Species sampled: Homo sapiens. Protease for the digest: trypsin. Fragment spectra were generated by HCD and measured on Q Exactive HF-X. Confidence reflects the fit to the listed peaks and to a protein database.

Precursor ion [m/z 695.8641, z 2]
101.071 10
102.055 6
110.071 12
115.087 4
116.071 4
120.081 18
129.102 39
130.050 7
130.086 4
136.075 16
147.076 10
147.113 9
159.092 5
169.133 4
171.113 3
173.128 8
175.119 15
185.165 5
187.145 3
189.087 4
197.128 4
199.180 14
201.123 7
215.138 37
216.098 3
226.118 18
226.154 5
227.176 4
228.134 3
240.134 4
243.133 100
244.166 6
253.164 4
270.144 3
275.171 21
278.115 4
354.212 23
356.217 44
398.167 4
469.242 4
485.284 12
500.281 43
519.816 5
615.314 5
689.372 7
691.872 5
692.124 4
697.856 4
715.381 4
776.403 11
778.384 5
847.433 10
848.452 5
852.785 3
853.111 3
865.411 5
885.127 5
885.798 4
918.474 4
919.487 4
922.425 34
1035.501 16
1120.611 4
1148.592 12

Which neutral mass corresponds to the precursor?
It is 1389.714 Da, since (m/z − 1.00728) × 2 gives that value.

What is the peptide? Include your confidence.
1. IELLGSYDPQKQ | 99%

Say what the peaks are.
243.133	b2
356.217	b3
500.281	y4
215.138	a2
922.425	y8
354.212	int(PQK)
275.171	y2
226.118	int(PQ)
1035.501	y9
136.075	imm. Y
199.180	int(LL-CO)
1148.592	y10
147.076	y1
101.071	imm. Q
130.050	y1-NH3
102.055	imm. E
615.314	y5
227.176	int(LL)
469.242	int(DPQK)
171.113	int(LG)

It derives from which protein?
Low molecular weight phosphotyrosine protein phosphatase (ACP1, P24666), residues 114 to 125.

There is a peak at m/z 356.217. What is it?
The signal at m/z 356.217 is annotated b3: the first 3 residues (IEL), charge 1+.

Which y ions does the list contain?
y1, y2, y4, y5, y8, y9 and y10.

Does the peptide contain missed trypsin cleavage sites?
The missed-cleavage count is 1, with no cut after K11.